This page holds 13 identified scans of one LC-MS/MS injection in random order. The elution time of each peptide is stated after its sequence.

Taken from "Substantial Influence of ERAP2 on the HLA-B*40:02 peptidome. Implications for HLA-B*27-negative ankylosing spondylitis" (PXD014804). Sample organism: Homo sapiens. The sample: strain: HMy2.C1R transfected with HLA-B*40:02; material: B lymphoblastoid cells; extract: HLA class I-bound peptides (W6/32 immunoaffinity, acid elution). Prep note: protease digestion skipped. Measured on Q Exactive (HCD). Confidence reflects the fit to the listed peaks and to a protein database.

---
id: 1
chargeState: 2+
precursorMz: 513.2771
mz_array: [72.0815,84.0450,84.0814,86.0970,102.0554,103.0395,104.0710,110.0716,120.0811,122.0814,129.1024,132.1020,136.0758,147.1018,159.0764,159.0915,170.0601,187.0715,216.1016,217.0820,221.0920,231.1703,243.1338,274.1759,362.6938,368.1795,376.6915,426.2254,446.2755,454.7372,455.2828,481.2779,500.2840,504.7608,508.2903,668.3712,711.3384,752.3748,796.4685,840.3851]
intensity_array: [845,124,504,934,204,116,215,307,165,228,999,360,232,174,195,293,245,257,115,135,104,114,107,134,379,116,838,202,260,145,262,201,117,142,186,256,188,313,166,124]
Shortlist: {"KEM[Oxidation]LPHVGV": "99%"}
What each peak is: 274.18 y3, 508.29 y5, 752.37 b6, 376.69 b6^2, 426.23 b7^2, 454.74 b8^2, 368.18 b6-NH3^2, 481.28 p-CH4SO^2, 504.76 p-NH3^2, 72.08 Imm-V, 84.05 Imm-E-H2O, 84.08 Imm-K-NH3, 86.10 Imm-L/I, 102.06 Imm-E, 110.07 Imm-H
tR = 47.9 min

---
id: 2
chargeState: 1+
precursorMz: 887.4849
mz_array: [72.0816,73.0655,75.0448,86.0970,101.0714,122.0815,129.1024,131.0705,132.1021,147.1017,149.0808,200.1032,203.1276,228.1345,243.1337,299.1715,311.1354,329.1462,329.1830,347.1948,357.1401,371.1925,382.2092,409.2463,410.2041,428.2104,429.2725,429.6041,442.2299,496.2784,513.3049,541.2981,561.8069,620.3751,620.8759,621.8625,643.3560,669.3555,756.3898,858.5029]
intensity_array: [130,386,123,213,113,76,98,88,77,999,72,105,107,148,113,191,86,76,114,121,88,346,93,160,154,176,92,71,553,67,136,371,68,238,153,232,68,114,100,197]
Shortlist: {"IEQAVQSL": "99%"}
What each peak is: 132.10 y1, 347.19 y3, 243.13 b2, 371.19 b3, 442.23 b4, 541.30 b5, 669.36 b6, 756.39 b7, 329.18 y3-H2O, 513.30 a5, 299.17 internal QAV, 311.14 internal EQA-H2O, 329.15 internal EQA, 72.08 Imm-V, 86.10 Imm-L/I, 101.07 Imm-Q
tR = 52.5 min

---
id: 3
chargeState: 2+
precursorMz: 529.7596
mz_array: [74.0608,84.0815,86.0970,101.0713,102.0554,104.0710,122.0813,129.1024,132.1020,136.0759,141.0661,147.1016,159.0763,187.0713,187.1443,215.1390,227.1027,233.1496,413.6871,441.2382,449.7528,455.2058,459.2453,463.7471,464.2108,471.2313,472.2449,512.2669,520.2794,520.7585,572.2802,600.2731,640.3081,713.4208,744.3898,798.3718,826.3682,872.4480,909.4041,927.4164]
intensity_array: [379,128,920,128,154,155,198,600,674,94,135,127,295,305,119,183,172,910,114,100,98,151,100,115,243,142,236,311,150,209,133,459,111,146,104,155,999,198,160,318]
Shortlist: {"GEQREPETL": "99%"}
What each peak is: 132.10 y1, 233.15 y2, 459.25 y4, 744.39 y6, 872.45 y7, 187.07 b2, 471.23 b4, 600.27 b5, 826.37 b7, 413.69 b7^2, 927.42 b8, 464.21 b8^2, 215.14 y2-H2O, 441.24 y4-H2O, 909.40 b8-H2O, 455.21 b8-H2O^2, 159.08 a2, 572.28 a5, 798.37 a7, 520.76 p-H2O^2, 227.10 internal EP, 74.06 Imm-T, 86.10 Imm-L/I, 101.07 Imm-Q, 102.06 Imm-E
tR = 34.5 min

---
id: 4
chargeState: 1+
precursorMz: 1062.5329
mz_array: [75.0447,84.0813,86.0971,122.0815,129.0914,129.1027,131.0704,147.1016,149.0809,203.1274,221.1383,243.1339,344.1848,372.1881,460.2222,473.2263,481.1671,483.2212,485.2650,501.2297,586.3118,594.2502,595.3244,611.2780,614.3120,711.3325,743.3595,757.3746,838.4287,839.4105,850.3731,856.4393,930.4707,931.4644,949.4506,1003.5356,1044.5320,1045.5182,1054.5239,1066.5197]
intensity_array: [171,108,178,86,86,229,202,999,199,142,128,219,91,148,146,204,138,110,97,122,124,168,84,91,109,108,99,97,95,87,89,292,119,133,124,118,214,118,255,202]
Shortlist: {"LEIEGTNVST": "98%"}
What each peak is: 949.45 y9, 243.13 b2, 485.27 b4, 757.37 b7, 856.44 b8, 838.43 b8-H2O, 839.41 b8-NH3, 1044.53 p-H2O, 1045.52 p-NH3, 372.19 internal GTNV, 86.10 Imm-L/I
tR = 66.7 min

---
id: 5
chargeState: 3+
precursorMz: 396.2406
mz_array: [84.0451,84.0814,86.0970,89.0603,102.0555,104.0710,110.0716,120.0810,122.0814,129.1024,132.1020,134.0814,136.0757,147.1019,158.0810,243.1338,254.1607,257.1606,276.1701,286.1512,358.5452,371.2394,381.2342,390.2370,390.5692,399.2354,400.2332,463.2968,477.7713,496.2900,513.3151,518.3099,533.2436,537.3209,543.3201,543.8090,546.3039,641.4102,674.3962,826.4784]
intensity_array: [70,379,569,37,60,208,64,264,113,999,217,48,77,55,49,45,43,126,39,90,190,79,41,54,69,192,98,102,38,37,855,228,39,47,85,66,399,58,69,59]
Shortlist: {"REIFKPRQL": "99%"}
What each peak is: 132.10 y1, 513.32 y4, 257.16 y4^2, 641.41 y5, 286.15 b2, 399.24 b3, 546.30 b4, 674.40 b5, 243.13 y2-NH3, 496.29 y4-NH3, 371.24 a3, 518.31 a4, 390.24 p-H2O^3, 390.57 p-NH3^3, 254.16 internal PR, 276.17 internal FK, 84.05 Imm-E-H2O, 84.08 Imm-K-NH3, 86.10 Imm-L/I, 102.06 Imm-E, 120.08 Imm-F
tR = 41.2 min

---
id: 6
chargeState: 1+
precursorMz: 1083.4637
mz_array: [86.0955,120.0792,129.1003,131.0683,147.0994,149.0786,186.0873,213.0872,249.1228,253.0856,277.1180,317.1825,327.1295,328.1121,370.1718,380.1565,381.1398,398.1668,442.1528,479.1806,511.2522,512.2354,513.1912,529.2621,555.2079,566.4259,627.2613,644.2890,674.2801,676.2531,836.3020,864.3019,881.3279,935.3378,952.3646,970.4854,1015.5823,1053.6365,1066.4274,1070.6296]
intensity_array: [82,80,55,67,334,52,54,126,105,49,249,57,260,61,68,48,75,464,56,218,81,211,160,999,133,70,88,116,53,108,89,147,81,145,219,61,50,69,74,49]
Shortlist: {"FEYDPDNAL": "99%"}
What each peak is: 317.18 y3, 529.26 y5, 644.29 y6, 277.12 b2, 555.21 b4, 881.33 b7, 952.36 b8, 511.25 y5-H2O, 512.24 y5-NH3, 627.26 y6-NH3, 864.30 b7-NH3, 935.34 b8-NH3, 249.12 a2, 1066.43 p-NH3, 186.09 internal NA, 213.09 internal DP, 327.13 internal PDN, 328.11 internal DPD, 398.17 internal PDNA, 442.15 internal DPDN, 86.10 Imm-L/I, 120.08 Imm-F
tR = 73.9 min

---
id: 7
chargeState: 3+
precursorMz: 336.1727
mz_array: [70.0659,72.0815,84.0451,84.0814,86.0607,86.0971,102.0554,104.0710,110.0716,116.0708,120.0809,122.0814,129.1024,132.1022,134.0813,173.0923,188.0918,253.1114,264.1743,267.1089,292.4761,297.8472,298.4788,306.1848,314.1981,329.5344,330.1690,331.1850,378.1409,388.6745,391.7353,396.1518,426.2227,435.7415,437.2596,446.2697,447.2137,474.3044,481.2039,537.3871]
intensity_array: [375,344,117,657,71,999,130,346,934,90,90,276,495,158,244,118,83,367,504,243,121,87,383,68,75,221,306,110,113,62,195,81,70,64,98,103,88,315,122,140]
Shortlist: {"HEEHSRVL": "99%"}
What each peak is: 132.10 y1, 474.30 y4, 306.18 y5^2, 267.11 b2, 396.15 b3, 388.67 b6^2, 426.22 y7-H2O^2, 378.14 b3-H2O, 330.17 p-H2O^3, 72.08 Imm-V, 84.05 Imm-E-H2O, 86.10 Imm-L/I, 102.06 Imm-E, 110.07 Imm-H
tR = 16.6 min

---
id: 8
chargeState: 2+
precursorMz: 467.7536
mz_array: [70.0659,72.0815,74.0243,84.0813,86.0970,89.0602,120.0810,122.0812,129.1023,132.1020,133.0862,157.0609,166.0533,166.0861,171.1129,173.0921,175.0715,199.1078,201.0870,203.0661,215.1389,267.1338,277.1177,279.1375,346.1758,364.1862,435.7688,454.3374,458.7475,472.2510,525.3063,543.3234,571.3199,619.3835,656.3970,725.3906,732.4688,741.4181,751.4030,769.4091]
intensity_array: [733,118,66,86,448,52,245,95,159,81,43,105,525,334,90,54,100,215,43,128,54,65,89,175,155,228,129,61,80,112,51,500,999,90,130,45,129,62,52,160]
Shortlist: {"REVSVPTF": "99%"}
What each peak is: 166.09 y1, 267.13 y2, 364.19 y3, 472.25 b4, 571.32 b5, 346.18 y3-H2O, 751.40 b7-H2O, 543.32 a5, 458.75 p-H2O^2, 171.11 internal PT-CO, 199.11 internal PT, 70.07 Imm-P, 72.08 Imm-V, 120.08 Imm-F
tR = 62.7 min

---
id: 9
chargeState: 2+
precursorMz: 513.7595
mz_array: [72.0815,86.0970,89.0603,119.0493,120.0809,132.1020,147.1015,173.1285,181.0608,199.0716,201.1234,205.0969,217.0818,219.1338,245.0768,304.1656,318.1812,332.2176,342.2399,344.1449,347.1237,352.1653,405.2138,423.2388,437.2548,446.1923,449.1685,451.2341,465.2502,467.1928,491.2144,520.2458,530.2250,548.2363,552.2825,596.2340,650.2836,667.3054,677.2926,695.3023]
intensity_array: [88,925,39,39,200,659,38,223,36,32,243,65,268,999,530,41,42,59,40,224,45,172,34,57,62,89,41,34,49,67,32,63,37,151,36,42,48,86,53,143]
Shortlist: {"DEVFGFISL": "99%"}
What each peak is: 132.10 y1, 219.13 y2, 332.22 y3, 245.08 b2, 344.14 b3, 491.21 b4, 548.24 b5, 695.30 b6, 201.12 y2-H2O, 530.23 b5-H2O, 677.29 b6-H2O, 217.08 a2, 667.31 a6, 205.10 internal FG, 304.17 internal VFG, 318.18 internal GFI, 352.17 internal FGF, 405.21 internal GFIS, 451.23 internal VFGF, 465.25 internal FGFI, 72.08 Imm-V, 86.10 Imm-L/I, 120.08 Imm-F
tR = 118.1 min

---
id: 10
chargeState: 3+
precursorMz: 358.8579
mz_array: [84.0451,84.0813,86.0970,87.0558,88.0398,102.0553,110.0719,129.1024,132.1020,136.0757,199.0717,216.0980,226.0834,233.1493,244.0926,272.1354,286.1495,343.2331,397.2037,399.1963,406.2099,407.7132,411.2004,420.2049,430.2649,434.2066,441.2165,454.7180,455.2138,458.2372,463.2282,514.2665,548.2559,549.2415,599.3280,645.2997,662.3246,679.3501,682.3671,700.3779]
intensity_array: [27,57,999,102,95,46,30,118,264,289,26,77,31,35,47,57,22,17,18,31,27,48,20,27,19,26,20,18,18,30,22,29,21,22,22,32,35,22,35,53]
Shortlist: {"NEGKHLYTL": "98%"}
What each peak is: 132.10 y1, 233.15 y2, 244.09 b2, 679.35 b6, 226.08 b2-H2O, 411.20 b4-H2O, 548.26 b5-H2O, 549.24 b5-NH3, 662.32 b6-NH3, 463.23 b8-H2O^2, 87.06 a1, 216.10 a2, 84.05 Imm-E-H2O, 84.08 Imm-K-NH3, 86.10 Imm-L/I, 102.06 Imm-E, 110.07 Imm-H, 136.08 Imm-Y
tR = 43.7 min

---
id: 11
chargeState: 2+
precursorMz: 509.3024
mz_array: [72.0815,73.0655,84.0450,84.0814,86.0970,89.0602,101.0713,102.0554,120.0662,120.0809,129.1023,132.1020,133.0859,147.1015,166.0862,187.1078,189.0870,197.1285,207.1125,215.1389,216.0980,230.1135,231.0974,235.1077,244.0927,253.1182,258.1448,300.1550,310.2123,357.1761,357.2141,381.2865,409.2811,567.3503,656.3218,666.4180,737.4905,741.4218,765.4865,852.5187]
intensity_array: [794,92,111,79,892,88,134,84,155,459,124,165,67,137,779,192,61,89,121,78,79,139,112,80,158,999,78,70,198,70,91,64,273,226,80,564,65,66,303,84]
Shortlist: {"KEPVLVVSF": "99%"}
What each peak is: 166.09 y1, 253.12 y2, 258.14 b2, 567.35 b5, 666.42 b6, 765.49 b7, 852.52 b8, 235.11 y2-H2O, 737.49 a7, 187.11 internal VS, 197.13 internal PV, 310.21 internal PVL, 409.28 internal PVLV, 72.08 Imm-V, 84.05 Imm-E-H2O, 84.08 Imm-K-NH3, 86.10 Imm-L/I, 102.06 Imm-E, 120.08 Imm-F
tR = 81.1 min

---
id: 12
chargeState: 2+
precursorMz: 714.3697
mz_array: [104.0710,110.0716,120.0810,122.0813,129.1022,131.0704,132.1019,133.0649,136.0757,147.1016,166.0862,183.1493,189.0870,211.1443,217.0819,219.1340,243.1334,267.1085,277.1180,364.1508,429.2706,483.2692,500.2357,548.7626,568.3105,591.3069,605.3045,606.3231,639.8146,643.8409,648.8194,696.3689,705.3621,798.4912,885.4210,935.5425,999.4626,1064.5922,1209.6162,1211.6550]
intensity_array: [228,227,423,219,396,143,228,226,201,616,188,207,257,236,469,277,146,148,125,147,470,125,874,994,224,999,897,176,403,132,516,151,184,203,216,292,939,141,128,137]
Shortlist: {"SEFEHRVNPLSL": "99%"}
What each peak is: 132.10 y1, 219.13 y2, 429.27 y4, 935.54 y8, 1064.59 y9, 1211.66 y10, 217.08 b2, 364.15 b3, 885.42 b7, 999.46 b8, 500.24 b8^2, 548.76 b9^2, 605.30 b10^2, 648.82 b11^2, 639.81 b11-H2O^2, 189.09 a2, 705.36 p-H2O^2, 183.15 internal PL-CO, 211.14 internal PL, 267.11 internal EH, 277.12 internal EF, 110.07 Imm-H, 120.08 Imm-F
tR = 66.5 min

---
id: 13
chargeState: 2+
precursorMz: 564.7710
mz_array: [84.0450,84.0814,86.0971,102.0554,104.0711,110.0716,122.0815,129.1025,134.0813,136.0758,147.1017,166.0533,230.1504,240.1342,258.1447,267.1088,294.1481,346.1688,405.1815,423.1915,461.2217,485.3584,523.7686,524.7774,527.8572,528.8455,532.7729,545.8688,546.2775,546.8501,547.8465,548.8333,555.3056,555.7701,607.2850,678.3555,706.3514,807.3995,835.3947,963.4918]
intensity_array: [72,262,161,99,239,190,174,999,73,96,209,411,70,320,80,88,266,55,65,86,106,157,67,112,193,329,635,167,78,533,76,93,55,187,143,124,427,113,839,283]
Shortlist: {"RESSFVEKM[Oxidation]": "99%"}
What each peak is: 166.05 y1, 294.15 y2, 423.19 y3, 607.29 b5, 706.35 b6, 835.39 b7, 963.49 b8, 230.15 y2-CH4SO, 405.18 y3-H2O, 678.36 a6, 807.40 a7, 532.77 p-CH4SO^2, 555.77 p-H2O^2, 84.05 Imm-E-H2O, 84.08 Imm-K-NH3, 102.06 Imm-E
tR = 24.9 min